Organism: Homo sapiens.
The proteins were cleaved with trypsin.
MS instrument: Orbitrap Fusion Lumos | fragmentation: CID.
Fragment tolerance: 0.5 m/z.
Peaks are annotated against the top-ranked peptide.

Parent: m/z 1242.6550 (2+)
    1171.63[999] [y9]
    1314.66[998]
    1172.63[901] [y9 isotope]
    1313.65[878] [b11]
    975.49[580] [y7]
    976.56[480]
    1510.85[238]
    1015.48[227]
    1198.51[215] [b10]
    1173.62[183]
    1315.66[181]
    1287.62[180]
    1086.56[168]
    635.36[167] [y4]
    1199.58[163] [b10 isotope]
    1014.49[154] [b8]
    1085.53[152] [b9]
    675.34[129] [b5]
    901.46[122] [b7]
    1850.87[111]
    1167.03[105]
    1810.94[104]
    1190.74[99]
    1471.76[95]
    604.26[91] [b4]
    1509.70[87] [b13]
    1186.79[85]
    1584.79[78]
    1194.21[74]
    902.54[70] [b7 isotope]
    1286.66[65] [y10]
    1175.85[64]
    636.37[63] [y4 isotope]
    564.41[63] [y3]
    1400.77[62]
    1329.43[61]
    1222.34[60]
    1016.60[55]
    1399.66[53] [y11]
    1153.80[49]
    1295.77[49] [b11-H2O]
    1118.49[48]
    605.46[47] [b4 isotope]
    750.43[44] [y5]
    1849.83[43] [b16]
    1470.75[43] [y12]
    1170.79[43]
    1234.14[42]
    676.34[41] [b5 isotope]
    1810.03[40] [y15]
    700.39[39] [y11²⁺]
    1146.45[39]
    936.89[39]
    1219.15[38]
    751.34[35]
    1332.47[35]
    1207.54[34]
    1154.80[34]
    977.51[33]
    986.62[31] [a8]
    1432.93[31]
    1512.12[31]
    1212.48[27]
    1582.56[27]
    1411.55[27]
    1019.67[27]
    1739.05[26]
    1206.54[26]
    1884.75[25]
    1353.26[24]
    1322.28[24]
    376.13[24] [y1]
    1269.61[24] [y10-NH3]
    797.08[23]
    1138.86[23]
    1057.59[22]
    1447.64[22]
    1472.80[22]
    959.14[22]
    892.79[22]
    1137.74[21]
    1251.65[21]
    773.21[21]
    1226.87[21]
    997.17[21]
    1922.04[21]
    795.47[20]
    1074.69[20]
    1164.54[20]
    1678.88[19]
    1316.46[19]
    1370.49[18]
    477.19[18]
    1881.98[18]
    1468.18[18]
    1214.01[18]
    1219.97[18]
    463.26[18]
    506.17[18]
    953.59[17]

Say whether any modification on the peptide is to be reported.
Yes. Present: a TMT 6/10/11-plex tag on the N-terminus and a TMT 6/10/11-plex tag on K20.

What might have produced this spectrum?
[TMT6plex]-MGGEAPELALDPVPQDASTK[TMT6plex]
Est. probability: 0.99
Competing matches: n/a